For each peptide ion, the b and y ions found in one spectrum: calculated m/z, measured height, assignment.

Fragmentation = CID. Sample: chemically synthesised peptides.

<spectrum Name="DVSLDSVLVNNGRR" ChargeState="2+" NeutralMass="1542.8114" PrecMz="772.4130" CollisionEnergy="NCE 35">
<mz>302.135 415.219 502.284 507.794 565.307 616.327 617.278 621.849 665.365 715.396 716.346 828.480 829.430 1369.707</mz>
<intensity>2 3 1 82 4 3 2 2 4 100 4 1 2 4</intensity>
<annotation>"b3" "b4" "y4" "y9++" "y10++" "y5" "b6" "y11++" "y12++" "y6" "b7" "y7" "b8" "b13"</annotation>
</spectrum>

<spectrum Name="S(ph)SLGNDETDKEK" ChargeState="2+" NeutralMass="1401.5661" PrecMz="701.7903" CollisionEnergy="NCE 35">
<mz>276.155 368.122 404.250 425.143 518.233 519.277 539.186 564.216 574.775 618.291 620.325 749.368 864.395 884.303 978.437 999.330 1035.459 1127.425 1148.543 1256.468</mz>
<intensity>6 2 32 1 11 4 1 3 100 33 11 18 9 4 4 11 12 3 2 3</intensity>
<annotation>"y2" "b3" "y3" "b4" "y9++" "y4" "b5" "b10++" "y10++" "y11++" "y5" "y6" "y7" "b8" "y8" "b9" "y9" "b10" "y10" "b11"</annotation>
</spectrum>

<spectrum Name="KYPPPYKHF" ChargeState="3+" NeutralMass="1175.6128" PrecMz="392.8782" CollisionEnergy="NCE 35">
<mz>166.086 292.166 303.145 346.182 373.697 394.708 431.240 443.235 486.271 506.274 524.766 583.324 594.303 691.356 788.409 874.482</mz>
<intensity>16 8 11 5 2 1 4 100 7 12 42 4 10 11 10 1</intensity>
<annotation>"y1" "b2" "y2" "y5++" "b6++" "y6++" "y3" "y7++" "b4" "b8++" "y8++" "b5" "y4" "y5" "y6" "b7"</annotation>
</spectrum>